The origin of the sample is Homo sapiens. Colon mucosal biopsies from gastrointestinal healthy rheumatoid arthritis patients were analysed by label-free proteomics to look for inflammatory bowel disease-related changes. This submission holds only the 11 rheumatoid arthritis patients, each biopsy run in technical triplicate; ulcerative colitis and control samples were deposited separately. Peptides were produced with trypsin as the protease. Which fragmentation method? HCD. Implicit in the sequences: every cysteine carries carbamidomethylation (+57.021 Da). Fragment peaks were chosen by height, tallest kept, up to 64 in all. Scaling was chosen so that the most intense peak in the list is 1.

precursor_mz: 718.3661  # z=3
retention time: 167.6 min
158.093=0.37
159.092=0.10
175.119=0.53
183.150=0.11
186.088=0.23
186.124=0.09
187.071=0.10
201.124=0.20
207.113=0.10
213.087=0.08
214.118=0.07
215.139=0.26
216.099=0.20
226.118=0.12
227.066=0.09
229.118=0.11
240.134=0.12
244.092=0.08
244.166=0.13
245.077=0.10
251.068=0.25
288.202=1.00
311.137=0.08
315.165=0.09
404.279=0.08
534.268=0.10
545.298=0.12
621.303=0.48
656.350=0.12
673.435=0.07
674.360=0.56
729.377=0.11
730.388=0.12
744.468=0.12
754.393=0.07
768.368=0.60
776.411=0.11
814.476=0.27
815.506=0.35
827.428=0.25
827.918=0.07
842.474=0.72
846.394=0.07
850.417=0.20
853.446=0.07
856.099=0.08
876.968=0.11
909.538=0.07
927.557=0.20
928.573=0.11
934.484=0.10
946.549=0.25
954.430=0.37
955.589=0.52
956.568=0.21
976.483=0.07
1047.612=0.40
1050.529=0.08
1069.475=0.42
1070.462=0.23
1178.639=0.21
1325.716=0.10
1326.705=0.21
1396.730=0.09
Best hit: NATNVEQAFMTMAAEIKKR, probability 0.99
Modified residues: none | Molecular formula: C91H153N27O29S2 | Calculated monoisotopic mass: 2152.0769 Da | Bond coverage: 12 of 18 | Source protein: Ras-related protein Rab-1B (RAB1B, Q9H0U4) | Position in protein: 154-172 | Taxon: Homo sapiens | Observed mass: 2152.076 Da | Order not fixed by the main ion series: N1-A2, T3-N4, E6-Q7, E15-K18
Fragment matches: 175.119 y(1) +R | 673.435 y(5) | 744.468 y(6) +A | 815.506 y(7) +A | 946.549 y(8) +M | 1047.612 y(9) +T | 1178.639 y(10) +M | 1325.716 y(11) +F | 1396.730 y(12) +A | 827.428 y(14)(2+) +EQ | 876.968 y(15)(2+) +V | 186.088 b(2) +NA | 754.393 y(13)-17(2+) | 158.093 a(2) | 315.165 internal TNV